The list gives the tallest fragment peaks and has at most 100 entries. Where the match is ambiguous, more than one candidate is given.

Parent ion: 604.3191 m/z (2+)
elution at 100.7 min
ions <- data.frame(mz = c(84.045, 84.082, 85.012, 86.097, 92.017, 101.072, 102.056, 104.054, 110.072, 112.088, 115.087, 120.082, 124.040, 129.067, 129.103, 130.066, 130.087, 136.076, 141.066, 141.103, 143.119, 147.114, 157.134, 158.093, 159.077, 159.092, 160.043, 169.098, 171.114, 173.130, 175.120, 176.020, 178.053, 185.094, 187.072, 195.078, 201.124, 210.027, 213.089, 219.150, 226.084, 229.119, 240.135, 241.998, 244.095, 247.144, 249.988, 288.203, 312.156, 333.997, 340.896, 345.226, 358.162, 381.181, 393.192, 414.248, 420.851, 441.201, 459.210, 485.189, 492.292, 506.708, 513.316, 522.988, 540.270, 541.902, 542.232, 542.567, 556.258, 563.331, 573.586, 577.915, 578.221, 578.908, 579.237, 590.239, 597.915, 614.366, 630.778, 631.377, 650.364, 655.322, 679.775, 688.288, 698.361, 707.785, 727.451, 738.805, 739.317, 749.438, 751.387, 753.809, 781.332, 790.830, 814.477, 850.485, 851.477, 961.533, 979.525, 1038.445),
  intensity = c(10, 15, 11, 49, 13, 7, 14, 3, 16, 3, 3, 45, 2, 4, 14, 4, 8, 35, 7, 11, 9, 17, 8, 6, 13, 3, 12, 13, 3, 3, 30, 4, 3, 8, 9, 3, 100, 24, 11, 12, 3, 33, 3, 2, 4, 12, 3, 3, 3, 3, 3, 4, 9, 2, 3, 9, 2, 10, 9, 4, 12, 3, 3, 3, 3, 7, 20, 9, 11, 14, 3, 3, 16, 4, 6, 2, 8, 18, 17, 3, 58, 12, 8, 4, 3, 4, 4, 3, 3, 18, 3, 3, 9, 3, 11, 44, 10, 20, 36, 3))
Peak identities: 84.045 immonium E-H2O | 86.097 immonium L/I | 102.056 immonium E | 112.088 immonium R-NH3 | 120.082 immonium F | 141.066 int SA-H2O | 143.119 int GL-CO | 158.093 y1-NH3 | 159.077 int SA | 171.114 int GL | 175.120 y1 | 201.124 a2 | 229.119 b2 | 288.203 y2 | 345.226 y3 | 358.162 b3 | 441.201 b4-H2O | 459.210 b4 | 492.292 y4 | 540.270 b5-H2O | 563.331 y5 | 650.364 y6 | 749.438 y7 | 850.485 y8 | 979.525 y9
Call: DIETVSAFGLR
Confidence in the match: 99%
Calculated monoisotopic mass: 1206.6245 Da
Explained intensity: 49%
Backbone bonds with an ion: 9 of 10
Measured neutral mass: 1206.624 Da
Residues the ladder does not order: D1-I2

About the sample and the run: Peptides were generated by digestion with trypsin. Recorded on Q Exactive.